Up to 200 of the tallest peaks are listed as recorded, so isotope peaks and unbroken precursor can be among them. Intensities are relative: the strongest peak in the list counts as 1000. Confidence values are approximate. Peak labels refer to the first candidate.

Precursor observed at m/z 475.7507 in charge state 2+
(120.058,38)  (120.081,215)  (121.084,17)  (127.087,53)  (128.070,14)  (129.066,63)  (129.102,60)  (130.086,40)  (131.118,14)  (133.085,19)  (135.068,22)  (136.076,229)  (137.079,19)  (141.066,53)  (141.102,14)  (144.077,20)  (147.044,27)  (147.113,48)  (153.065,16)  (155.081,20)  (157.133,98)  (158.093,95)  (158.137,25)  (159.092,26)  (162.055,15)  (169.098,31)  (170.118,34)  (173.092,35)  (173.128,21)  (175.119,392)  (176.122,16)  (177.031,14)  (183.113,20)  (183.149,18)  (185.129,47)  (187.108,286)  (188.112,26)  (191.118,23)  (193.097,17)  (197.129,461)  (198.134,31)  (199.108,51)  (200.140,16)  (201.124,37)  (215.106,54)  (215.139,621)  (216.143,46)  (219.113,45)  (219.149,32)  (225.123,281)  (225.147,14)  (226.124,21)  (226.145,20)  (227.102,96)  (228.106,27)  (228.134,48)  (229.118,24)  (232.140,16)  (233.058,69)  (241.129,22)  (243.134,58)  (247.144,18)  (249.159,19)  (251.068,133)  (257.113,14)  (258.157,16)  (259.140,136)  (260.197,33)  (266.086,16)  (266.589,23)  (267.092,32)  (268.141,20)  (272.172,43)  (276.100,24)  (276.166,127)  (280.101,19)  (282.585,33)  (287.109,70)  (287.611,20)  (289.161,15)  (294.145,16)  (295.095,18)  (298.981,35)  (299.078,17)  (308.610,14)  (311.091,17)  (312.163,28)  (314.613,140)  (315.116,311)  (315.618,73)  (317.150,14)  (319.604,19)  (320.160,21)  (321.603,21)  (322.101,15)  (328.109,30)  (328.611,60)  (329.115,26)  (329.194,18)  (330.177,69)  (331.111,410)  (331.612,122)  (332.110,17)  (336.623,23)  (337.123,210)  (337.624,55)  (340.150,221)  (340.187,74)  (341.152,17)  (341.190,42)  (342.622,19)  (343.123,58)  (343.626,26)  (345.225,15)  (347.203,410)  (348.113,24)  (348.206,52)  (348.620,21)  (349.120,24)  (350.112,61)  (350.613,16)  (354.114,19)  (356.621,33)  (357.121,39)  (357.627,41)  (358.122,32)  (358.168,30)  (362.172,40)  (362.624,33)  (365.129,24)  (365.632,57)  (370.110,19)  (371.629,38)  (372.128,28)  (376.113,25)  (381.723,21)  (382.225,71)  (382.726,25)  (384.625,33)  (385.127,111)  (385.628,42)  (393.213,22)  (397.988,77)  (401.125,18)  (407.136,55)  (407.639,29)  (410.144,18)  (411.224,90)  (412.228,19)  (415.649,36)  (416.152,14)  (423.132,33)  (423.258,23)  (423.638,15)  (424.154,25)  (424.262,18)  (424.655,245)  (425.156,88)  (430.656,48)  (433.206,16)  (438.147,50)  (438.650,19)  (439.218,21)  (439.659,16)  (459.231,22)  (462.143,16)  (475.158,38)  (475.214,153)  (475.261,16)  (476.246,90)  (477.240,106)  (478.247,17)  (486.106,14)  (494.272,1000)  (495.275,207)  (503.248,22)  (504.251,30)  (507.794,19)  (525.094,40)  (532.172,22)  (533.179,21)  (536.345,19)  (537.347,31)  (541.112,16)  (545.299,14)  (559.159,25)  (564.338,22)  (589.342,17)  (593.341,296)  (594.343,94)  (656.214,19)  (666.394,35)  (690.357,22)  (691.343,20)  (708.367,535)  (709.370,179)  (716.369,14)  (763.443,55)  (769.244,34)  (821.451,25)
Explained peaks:
imm F 120.081
imm F isotope 121.084
int. AT-H2O 155.081
y1-NH3 158.093
int. AT 173.092
y1 175.119
y1 isotope 176.122
int. FA-CO 191.118
int. LD-CO 201.124
a2 215.139
a2 isotope 216.143
int. FA 219.113
int. VF-CO 219.149
b2-H2O 225.123
b2-H2O isotope 226.124
int. LD 229.118
b2 243.134
int. VF 247.144
y2-H2O 258.157
y2-NH3 259.140
y2 276.166
int. FAT 320.160
y3-H2O 329.194
y3-NH3 330.177
b3-H2O 340.150
b3-H2O isotope 341.152
y3 347.203
y3 isotope 348.206
int. DVF 362.172
int. DVFA 433.206
b4-H2O 439.218
y4 494.272
y4 isotope 495.275
y5 593.341
y5 isotope 594.343
y6-H2O 690.357
y6-NH3 691.343
y6 708.367
y6 isotope 709.370
y7 821.451
Proposed peptides:
#1 ELDVFATR	0.99
Mods: none; Theoretical neutral mass: 949.4869 Da; Mass error: -0.1 ppm; Bond coverage: 7 of 7; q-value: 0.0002; Protein match: phenylalanine 4-monooxygenase (PTSG_02154, F2U1D1); Residues: 121-128; Order taken from the database: none

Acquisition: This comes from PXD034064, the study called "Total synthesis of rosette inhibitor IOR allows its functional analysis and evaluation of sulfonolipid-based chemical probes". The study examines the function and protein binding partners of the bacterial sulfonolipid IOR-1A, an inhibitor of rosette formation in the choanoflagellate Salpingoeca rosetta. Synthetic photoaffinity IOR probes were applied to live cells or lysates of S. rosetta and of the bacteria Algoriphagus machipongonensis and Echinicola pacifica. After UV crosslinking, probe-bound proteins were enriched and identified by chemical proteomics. The protease used was trypsin.